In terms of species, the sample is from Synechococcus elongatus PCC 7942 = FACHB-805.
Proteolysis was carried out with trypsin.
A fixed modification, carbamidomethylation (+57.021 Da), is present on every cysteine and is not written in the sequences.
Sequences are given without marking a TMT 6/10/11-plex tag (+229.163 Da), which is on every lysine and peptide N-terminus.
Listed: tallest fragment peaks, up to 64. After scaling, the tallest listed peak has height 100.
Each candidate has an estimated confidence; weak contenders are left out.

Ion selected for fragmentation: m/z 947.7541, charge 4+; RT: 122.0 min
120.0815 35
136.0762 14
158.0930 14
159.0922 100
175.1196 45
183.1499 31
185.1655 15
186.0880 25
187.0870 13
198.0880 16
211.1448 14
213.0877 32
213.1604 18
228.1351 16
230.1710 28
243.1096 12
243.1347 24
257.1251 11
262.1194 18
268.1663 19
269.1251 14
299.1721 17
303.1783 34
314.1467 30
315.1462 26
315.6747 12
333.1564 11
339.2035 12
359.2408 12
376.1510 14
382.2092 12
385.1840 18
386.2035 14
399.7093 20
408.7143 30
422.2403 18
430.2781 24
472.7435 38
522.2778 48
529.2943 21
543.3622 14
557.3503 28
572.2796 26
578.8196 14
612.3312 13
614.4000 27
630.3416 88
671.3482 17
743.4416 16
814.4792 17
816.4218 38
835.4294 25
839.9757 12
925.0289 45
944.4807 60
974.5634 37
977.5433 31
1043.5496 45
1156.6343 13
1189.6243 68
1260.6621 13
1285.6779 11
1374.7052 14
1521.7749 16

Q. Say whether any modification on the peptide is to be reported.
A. No, none.

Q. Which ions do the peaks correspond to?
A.
mz,ion
175.1196,y1
359.2408,y3
430.2781,y4
543.3622,y5
614.4000,y6
743.4416,y7
814.4792,y8
977.5433,y9
1189.6243,y11
1260.6621,y12
1374.7052,y13
1521.7749,y14
529.2943,b3
630.3416,b4
816.4218,b5
944.4807,b6
1043.5496,b7
1156.6343,b8
1285.6779,b9
158.0930,y1-NH3
612.3312,b4-H2O
185.1655,VL-CO internal
186.0880,AN internal
213.0877,PD internal
213.1604,VL internal
228.1351,QV internal
243.1096,GAN internal
243.1347,LE internal
257.1251,ANA internal
262.1194,FN internal
299.1721,NAI internal
314.1467,AGAN internal
315.1462,WQ internal
333.1564,FNA internal
376.1510,PDY internal
120.0815,immonium F
136.0762,immonium Y
159.0922,immonium W
230.1710,cleaved tag

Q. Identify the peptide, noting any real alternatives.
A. ANNTWQVLEAGANAIVAGSAVFNAPDYAEAIAAIR (confidence 90%)

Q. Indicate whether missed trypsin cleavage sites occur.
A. Missed cleavages: none.

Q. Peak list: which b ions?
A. b3, b4, b5, b6, b7, b8 and b9.